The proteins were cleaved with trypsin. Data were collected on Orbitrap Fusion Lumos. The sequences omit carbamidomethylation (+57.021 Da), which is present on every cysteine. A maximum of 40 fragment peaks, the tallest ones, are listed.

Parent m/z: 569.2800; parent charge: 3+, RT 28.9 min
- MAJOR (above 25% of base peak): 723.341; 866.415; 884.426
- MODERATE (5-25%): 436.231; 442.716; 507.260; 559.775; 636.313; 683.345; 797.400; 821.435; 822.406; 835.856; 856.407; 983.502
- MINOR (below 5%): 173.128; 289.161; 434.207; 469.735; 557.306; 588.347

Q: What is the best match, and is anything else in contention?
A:
1. SLRPNDNSVSEAFNR (99%)

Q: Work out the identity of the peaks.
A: y2 = 289.161 | y3 = 436.231 | y4 = 507.260 | y5 = 636.313 | y6 = 723.341 | y7 = 822.406 | b6 = 683.345 | b7 = 797.400 | b8 = 884.426 | b8++ = 442.716 | b9 = 983.502 | b8-H2O = 866.415 | b8-NH3++ = 434.207 | a2 = 173.128

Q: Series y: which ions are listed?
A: y2, y3, y4, y5, y6 and y7.

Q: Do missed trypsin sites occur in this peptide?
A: Count: 0.

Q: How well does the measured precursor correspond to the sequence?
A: Since the calculated m/z is 569.2799, the error works out to +0.1 ppm.

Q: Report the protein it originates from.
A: Otefin (Ote, P20240), residues 378 to 392.